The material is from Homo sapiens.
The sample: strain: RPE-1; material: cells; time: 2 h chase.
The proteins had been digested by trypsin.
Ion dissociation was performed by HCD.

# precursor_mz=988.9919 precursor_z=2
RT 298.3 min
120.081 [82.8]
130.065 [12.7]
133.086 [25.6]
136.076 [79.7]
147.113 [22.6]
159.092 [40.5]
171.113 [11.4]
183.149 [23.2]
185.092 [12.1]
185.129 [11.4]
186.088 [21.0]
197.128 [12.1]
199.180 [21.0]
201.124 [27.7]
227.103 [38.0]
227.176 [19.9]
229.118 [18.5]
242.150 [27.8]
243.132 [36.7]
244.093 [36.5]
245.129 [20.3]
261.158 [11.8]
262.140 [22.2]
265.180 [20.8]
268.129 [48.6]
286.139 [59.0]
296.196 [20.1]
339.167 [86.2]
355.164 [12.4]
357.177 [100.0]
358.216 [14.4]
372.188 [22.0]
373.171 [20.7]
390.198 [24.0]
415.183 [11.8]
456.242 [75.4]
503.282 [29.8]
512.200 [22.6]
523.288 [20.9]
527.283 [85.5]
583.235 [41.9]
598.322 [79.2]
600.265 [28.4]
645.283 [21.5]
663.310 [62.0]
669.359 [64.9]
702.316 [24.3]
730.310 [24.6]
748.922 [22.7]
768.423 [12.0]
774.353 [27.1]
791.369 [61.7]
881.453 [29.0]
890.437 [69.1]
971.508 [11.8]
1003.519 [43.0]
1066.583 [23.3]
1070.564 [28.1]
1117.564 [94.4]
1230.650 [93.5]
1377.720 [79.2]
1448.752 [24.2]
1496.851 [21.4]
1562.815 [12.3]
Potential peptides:
  GDLENAFLNLVQC[Carbamidomethyl]IQN[Deamidated]K (fairly confident, 95%)
Modified residues: carbamidomethylation on C13 and deamidation on N16
Chemical formula: C85H137N23O29S
Monoisotopic mass: 1975.9673 Da
Explained intensity: 60%
Backbone bonds with an ion: 14 of 16
Species: Homo sapiens
Residues the ladder does not order: G1-L3
Identified fragments:
120.081 [82.8] F immonium
130.065 [12.7] none
133.086 [25.6] none
136.076 [79.7] none
147.113 [22.6] y1
159.092 [40.5] none
171.113 [11.4] none
183.149 [23.2] none
185.092 [12.1] none
185.129 [11.4] none
186.088 [21.0] NA internal
197.128 [12.1] none
199.180 [21.0] none
201.124 [27.7] DL-CO internal
227.103 [38.0] none
227.176 [19.9] none
229.118 [18.5] DL internal
242.150 [27.8] IQ internal
243.132 [36.7] LE internal
244.093 [36.5] EN internal
245.129 [20.3] none
261.158 [11.8] FL internal
262.140 [22.2] y2
265.180 [20.8] none
268.129 [48.6] b3-H2O
286.139 [59.0] b3
296.196 [20.1] none
339.167 [86.2] LEN-H2O internal
355.164 [12.4] none
357.177 [100.0] LEN internal
358.216 [14.4] none
372.188 [22.0] y3-H2O
373.171 [20.7] y3-NH3
390.198 [24.0] y3
415.183 [11.8] b4
456.242 [75.4] none
503.282 [29.8] y4
512.200 [22.6] b5-NH3
523.288 [20.9] none
527.283 [85.5] none
583.235 [41.9] b6-NH3
598.322 [79.2] none
600.265 [28.4] b6
645.283 [21.5] none
663.310 [62.0] y5
669.359 [64.9] none
702.316 [24.3] none
730.310 [24.6] b7-NH3
748.922 [22.7] none
768.423 [12.0] none
774.353 [27.1] y6-NH3
791.369 [61.7] y6
881.453 [29.0] none
890.437 [69.1] y7
971.508 [11.8] none
1003.519 [43.0] y8
1066.583 [23.3] none
1070.564 [28.1] none
1117.564 [94.4] y9
1230.650 [93.5] y10
1377.720 [79.2] y11
1448.752 [24.2] y12
1496.851 [21.4] none
1562.815 [12.3] y13